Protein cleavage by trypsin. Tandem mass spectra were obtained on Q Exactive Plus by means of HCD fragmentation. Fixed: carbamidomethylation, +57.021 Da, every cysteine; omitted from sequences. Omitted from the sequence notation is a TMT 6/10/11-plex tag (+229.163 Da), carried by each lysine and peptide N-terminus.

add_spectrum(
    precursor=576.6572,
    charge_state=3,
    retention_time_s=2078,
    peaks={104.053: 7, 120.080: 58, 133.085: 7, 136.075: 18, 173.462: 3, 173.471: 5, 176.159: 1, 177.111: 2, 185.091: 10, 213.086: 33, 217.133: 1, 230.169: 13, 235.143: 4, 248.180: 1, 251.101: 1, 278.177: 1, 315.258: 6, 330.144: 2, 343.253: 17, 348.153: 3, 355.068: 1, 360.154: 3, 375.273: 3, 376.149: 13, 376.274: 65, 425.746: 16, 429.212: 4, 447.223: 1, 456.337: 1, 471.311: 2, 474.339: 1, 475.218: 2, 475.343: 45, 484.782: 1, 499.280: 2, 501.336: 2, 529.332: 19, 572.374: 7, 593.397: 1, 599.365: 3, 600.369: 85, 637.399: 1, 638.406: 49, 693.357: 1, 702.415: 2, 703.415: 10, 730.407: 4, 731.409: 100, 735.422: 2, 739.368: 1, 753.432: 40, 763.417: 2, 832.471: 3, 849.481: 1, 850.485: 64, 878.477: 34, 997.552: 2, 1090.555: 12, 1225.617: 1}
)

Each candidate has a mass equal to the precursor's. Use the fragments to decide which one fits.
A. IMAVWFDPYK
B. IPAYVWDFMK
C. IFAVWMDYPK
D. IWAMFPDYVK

IWAMFPDYVK (D).

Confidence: 99%
Peak identities:
  376.274 y1
  475.343 y2
  638.406 y3
  753.432 y4
  850.485 y5
  425.746 y5²⁺
  997.552 y6
  499.280 y6²⁺
  693.357 y9²⁺
  343.253 b1
  529.332 b2
  600.369 b3
  731.409 b4
  878.477 b5
  1090.555 b7
  735.422 y4-H2O
  832.471 y5-H2O
  315.258 a1
  501.336 a2
  572.374 a3
  703.415 a4
  185.091 int. PD-CO
  213.086 int. PD
  360.154 int. FPD
  376.149 int. PDY
  475.218 int. PDYV
  104.053 Imm-M
  120.080 Imm-F
  136.075 Imm-Y
  230.169 cleaved tag